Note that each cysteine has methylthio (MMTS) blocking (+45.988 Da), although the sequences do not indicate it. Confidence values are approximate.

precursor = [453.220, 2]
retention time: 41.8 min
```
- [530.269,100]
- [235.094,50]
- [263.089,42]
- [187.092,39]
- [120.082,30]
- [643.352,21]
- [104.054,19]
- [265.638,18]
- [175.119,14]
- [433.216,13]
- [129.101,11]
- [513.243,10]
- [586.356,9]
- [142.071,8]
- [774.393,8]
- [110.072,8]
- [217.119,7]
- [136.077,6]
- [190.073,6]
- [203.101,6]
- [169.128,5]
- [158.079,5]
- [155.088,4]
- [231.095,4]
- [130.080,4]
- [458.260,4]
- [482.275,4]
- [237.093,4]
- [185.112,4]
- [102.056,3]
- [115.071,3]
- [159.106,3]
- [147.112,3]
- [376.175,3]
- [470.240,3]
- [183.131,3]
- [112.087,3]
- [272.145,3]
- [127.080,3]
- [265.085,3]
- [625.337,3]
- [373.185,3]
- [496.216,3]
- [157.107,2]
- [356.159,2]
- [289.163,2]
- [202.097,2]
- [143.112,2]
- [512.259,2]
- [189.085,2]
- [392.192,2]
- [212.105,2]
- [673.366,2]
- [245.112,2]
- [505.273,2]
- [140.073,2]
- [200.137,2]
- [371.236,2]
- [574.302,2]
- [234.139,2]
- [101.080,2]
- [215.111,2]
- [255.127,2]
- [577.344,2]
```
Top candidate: MMLPGSNR
Conf.: 99%
Mods: none
Chemical formula: C36H64N12O11S2
Calculated mass: 904.4259 Da
Explained intensity: 58%
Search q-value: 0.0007
Neutral mass: 904.425 Da
Ion assignments:
m/z 175.119: y1
m/z 289.163: y2
m/z 433.216: y4
m/z 530.269: y5
m/z 265.638: y5²⁺
m/z 643.352: y6
m/z 774.393: y7
m/z 263.089: b2
m/z 376.175: b3
m/z 157.107: y1-H2O
m/z 512.259: y5-H2O
m/z 513.243: y5-NH3
m/z 625.337: y6-H2O
m/z 235.094: a2
m/z 356.159: int(PGSN)
m/z 104.054: imm. M
m/z 112.087: imm. R-NH3

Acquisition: In terms of species, the sample is from Solanum tuberosum. Conditions of this sample: material: tuber tissue. The peptides result from digestion with trypsin. Measured on Q Exactive.